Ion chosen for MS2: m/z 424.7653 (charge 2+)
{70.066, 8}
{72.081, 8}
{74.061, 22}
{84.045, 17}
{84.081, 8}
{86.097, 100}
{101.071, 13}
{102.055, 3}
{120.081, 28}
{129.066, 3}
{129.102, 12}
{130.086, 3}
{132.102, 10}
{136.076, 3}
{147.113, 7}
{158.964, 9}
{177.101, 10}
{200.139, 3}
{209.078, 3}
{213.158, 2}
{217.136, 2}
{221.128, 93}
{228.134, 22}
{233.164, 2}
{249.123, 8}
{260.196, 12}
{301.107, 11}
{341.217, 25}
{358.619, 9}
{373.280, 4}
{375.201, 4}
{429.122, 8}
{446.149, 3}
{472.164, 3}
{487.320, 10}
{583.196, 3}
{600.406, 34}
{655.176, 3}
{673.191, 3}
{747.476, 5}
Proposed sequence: TFLNLIK
Certainty: highly likely
Could also be: nothing close
Modifications: none
Elemental formula: C41H69N9O10
Theoretical neutral mass: 847.5167 Da
Precursor error: -0.8 ppm
Matched intensity: 74%
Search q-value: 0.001
Protein: Protein transport protein DSL1 (DSL1, P53847)
Taxon: Saccharomyces cerevisiae
Neutral mass: 847.516 Da
Residues the ladder does not order: none
Annotation: 147.113 y1, 260.196 y2, 373.280 y3, 487.320 y4, 600.406 y5, 747.476 y6, 249.123 b2, 129.102 y1-H2O, 130.086 y1-NH3, 74.061 a1, 221.128 a2, 200.139 internal LN-CO, 228.134 internal LN, 341.217 internal LNL, 375.201 internal FLN, 84.081 imm(K-NH3), 86.097 imm(L/I), 120.081 imm(F)

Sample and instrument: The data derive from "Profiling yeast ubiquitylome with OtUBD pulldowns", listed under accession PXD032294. The sample material stems from Saccharomyces cerevisiae. The sample: material: whole cell lysate, affinity pulldown eluate; medium: YPD; time: mid-exponential phase. The peptides come from proteins digested with trypsin. Recorded on Q Exactive.